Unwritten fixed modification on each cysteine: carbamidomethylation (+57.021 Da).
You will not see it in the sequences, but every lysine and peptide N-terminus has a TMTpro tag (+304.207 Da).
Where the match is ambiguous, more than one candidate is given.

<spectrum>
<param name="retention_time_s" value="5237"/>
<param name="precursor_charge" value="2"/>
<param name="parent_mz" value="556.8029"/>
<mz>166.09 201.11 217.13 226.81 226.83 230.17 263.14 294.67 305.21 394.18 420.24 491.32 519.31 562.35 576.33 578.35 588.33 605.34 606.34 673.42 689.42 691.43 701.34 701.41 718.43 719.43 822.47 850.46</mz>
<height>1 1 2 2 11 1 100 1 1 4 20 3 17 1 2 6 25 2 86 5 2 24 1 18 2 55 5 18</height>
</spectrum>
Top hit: DVSIMPF (0.99)
Formula: C45[13C]7H82N8[15N]2O14S
Error: +0.4 ppm
Observed mass: 1111.591 Da
Order not fixed by the main ion series: none
Annotated peaks:
166.09,y1
263.14,y2
305.21,intact tag
394.18,y3
420.24,b1
491.32,a2
519.31,b2
578.35,a3
588.33,b3-H2O
606.34,b3
691.43,a4
701.41,b4-H2O
719.43,b4
822.47,a5
850.46,b5

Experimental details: Proteins were cut into peptides with trypsin. Instrument: Orbitrap Fusion Lumos.